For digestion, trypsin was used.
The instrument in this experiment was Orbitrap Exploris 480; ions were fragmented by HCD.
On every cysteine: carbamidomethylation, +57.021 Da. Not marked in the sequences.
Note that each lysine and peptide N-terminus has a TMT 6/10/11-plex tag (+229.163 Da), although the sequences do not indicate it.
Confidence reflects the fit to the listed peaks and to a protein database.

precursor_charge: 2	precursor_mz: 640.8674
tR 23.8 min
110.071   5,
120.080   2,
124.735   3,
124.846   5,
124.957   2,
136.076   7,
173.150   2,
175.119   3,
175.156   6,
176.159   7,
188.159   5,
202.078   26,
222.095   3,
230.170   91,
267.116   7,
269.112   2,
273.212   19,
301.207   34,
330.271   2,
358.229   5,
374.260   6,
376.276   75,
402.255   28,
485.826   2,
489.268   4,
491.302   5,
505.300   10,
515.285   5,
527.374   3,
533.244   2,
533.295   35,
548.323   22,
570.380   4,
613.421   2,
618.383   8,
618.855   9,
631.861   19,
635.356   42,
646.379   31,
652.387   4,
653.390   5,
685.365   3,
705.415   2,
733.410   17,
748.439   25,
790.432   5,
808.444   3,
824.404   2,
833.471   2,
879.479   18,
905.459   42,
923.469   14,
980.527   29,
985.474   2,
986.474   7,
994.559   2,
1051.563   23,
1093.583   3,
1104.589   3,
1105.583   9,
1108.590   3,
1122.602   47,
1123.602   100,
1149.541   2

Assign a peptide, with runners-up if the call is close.
ATMLSGDK (confident, 99%)

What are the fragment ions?
tag ion = 230.170, a_1 = 273.212, b_1 = 301.207, a_2 = 374.260, y_1 = 376.276, b_2 = 402.255, y_2 = 491.302, a_3 = 505.300, b_3-H2O = 515.285, b_3 = 533.295, y_3 = 548.323, a_4 = 618.383, p-H2O++ = 631.861, y_4 = 635.356, b_4 = 646.379, a_5 = 705.415, b_5 = 733.410, y_5 = 748.439, b_6 = 790.432, y_6 = 879.479, b_7 = 905.459, y_7 = 980.527

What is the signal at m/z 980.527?
The identity of the m/z 980.527 peak is y_7: the last 7 residues (TMLSGDK), charge 1+.

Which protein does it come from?
P-type Zn(2+) transporter (AOB46_14800, A0A0N0ZTF3, Chryseobacterium indologenes), residues 495 to 502; the same sequence is also encoded elsewhere (other genes: 4).

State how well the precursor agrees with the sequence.
Expected m/z 640.8679; deviation -0.7 ppm.